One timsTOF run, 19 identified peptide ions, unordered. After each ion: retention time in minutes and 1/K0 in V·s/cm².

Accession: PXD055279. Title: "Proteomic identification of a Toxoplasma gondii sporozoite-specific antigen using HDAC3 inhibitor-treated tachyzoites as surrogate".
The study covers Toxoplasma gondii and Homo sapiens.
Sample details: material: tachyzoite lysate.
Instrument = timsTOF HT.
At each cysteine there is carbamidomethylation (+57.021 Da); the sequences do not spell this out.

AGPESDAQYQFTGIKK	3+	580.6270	6.8	0.853
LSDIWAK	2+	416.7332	7.8	0.791
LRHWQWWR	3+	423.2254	8.4	0.787
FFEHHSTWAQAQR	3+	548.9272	4.8	0.828
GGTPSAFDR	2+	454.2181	3.7	0.791
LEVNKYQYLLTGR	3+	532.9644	10.8	0.829
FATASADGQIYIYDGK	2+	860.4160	10.4	1.114
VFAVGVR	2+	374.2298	6.6	0.738
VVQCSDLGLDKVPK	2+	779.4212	7.8	1.084
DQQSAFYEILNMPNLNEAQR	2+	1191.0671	18.3	1.297
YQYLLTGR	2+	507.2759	8.2	0.880
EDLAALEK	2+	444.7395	6.2	0.818
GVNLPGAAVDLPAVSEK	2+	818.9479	13.0	1.062
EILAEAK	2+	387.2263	3.8	0.776
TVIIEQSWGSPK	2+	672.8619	9.5	0.990
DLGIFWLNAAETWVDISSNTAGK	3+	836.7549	20.1	1.066
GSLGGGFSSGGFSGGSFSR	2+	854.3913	10.7	1.100
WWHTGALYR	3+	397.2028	8.4	0.743
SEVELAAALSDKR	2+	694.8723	8.3	1.046